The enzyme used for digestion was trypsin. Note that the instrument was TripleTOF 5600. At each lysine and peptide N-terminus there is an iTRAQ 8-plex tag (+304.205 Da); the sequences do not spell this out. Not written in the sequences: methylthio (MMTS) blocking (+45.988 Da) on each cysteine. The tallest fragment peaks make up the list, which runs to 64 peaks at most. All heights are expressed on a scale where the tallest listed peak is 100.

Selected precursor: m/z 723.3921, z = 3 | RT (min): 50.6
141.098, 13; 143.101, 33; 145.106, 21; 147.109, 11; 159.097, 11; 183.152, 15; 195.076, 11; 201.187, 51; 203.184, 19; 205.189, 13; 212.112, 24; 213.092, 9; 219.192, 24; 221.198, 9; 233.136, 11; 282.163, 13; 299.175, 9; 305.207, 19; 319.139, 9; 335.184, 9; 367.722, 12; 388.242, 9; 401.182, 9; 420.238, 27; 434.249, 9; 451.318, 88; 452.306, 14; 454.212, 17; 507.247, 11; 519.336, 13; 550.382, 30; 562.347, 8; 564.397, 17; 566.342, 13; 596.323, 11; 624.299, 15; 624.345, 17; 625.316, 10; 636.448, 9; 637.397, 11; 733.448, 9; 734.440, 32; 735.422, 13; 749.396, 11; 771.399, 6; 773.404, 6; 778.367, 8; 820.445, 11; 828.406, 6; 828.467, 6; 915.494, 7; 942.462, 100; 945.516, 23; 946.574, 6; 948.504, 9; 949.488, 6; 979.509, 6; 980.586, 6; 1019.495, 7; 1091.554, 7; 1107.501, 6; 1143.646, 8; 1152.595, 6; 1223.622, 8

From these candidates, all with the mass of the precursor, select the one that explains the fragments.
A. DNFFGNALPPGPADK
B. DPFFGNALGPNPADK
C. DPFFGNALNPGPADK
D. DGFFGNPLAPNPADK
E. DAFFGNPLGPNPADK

It's D: DGFFGNPLAPNPADK. b and y ions matched: 6 for A, 7 for B, 5 for C, 11 for D and 7 for E.

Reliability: 99%
Peaks accounted for: 319.139 -> internal FGN, 367.722 -> y(4)^2+, 420.238 -> b(1), 451.318 -> y(1), 566.342 -> y(2), 596.323 -> a(3), 734.440 -> y(4), 771.399 -> b(4), 828.406 -> b(5), 942.462 -> b(6), 945.516 -> y(6), 1152.595 -> b(8), 1223.622 -> b(9)